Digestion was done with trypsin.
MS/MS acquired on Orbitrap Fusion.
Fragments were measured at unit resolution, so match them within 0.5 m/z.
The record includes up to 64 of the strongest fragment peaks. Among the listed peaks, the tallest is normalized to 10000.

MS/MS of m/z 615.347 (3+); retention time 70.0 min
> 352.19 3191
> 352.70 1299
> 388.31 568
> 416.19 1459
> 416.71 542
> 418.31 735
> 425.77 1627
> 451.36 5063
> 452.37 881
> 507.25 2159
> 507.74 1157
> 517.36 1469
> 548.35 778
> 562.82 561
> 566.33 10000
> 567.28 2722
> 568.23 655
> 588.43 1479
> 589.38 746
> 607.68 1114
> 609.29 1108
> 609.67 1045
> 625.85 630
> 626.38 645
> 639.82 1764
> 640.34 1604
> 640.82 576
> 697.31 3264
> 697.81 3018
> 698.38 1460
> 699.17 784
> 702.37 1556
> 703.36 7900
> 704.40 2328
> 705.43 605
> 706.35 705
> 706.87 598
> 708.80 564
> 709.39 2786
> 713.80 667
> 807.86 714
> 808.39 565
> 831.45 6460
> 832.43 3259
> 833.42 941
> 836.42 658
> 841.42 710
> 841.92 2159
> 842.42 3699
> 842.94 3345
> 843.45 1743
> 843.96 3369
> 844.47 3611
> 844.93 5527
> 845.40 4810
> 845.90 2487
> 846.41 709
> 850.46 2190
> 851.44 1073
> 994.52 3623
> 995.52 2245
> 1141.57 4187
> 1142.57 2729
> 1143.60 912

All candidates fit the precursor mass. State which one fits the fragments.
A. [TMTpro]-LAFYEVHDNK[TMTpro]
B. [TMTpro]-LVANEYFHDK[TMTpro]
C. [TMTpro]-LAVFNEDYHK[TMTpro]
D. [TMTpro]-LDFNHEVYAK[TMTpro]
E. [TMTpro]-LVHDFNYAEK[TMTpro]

Answer: B
Looking at matched b and y ions, we get 5 for A, 17 for B, 6 for C, 4 for D and 5 for E.

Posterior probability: 0.99
Matched peaks: 566.33 is y2, 703.36 is y3, 831.45 is b5, 451.36 is y1, 1141.57 is b7, 994.52 is b6, 697.31 is b9²⁺, 832.43 is b5 isotope, 567.28 is y2 isotope, 704.40 is y3 isotope, 995.52 is b6 isotope, 850.46 is y4, 507.25 is y5²⁺, 639.82 is b8²⁺, 425.77 is y4²⁺, 702.37 is b4, 588.43 is b3, 517.36 is b2, 416.19 is b5²⁺, 609.29 is precursor-H2O³⁺, 851.44 is y4 isotope, 452.37 is y1 isotope, 548.35 is y2-H2O, 589.38 is b3 isotope, 418.31 is b1, 713.80 is y9²⁺